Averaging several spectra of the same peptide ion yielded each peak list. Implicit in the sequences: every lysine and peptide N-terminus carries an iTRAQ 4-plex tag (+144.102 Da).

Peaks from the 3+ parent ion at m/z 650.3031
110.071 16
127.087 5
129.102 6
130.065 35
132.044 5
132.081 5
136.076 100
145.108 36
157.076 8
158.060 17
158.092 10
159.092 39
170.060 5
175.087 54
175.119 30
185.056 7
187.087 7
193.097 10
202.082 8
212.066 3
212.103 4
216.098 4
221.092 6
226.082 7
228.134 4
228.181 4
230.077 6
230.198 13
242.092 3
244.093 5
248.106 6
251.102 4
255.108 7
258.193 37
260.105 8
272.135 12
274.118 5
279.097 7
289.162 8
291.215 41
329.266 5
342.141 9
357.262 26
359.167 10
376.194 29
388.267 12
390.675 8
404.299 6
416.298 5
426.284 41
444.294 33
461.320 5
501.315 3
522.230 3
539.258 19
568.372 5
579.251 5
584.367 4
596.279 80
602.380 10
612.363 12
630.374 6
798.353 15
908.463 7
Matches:
  LVSWYDNEW(ox)GYSNR (99%)
Intensity explained: 70% | Order not fixed by the main ion series: Y5-D6, N7-E8
What each peak is:
- 136.08: imm Y
- 145.11: cleaved tag
- 158.09: y1-17
- 159.09: imm W
- 175.12: y1
- 193.10: int(GY-28)
- 202.08: int(SN)
- 216.10: int(NE-28)
- 221.09: int(GY)
- 226.08: int(NE-18)
- 230.08: int(DN)
- 230.20: a1
- 244.09: int(NE)
- 251.10: int(YS)
- 258.19: b1
- 260.11: int(W(ox)G)
- 272.14: y2-17
- 274.12: int(SW)
- 279.10: int(YD)
- 289.16: y2
- 329.27: a2
- 357.26: b2
- 359.17: y3-17
- 376.19: y3
- 390.68: y6-18^2
- 416.30: a3
- 426.28: b3-18
- 444.29: b3
- 522.23: y4-17
- 539.26: y4
- 579.25: y5-17
- 596.28: y5
- 602.38: a4
- 612.36: b4-18
- 630.37: b4
- 798.35: y6
- 908.46: b6

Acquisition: Organism(s): Plasmodium falciparum. The data were collected using HCD fragmentation.